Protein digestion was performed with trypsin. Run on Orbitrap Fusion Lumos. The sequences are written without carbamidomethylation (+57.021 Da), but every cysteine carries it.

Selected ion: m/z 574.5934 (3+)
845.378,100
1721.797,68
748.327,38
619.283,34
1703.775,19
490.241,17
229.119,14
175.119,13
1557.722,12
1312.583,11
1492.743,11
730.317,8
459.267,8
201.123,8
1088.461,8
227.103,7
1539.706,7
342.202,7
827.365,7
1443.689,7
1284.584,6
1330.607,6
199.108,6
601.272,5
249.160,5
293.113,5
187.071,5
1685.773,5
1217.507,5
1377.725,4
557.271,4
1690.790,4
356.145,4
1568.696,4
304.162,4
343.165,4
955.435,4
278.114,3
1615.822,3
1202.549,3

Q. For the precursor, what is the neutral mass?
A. 1720.758 Da = 3 × (m/z − 1.00728).

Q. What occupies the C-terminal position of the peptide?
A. Arginine [R].

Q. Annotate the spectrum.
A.
  175.119 y1 +R
  304.162 y2 +E
  490.241 y3 +W
  619.283 y4 +E
  748.327 y5 +E
  845.378 y6 +P
  1088.461 y9 +GGE
  1217.507 y10 +E
  229.119 b2 +VE
  342.202 b3 +L
  601.272 y4-H2O
  730.317 y5-H2O
  827.365 y6-H2O
  201.123 a2
  187.071 int. EG
  199.108 int. EP-CO
  227.103 int. EP
  293.113 int. YE
  356.145 int. EPE

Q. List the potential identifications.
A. VELYEGGEPEEWER
ID confidence: 0.99

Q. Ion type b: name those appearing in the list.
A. b2 and b3.

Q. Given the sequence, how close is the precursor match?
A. m/z (calc) = 574.5933; error = +0.2 ppm.

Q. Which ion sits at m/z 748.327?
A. Assignment for m/z 748.327: y5, i.e. the last 5 residues (EEWER), charge 1+.

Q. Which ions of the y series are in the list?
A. y1, y2, y3, y4, y5, y6, y9 and y10.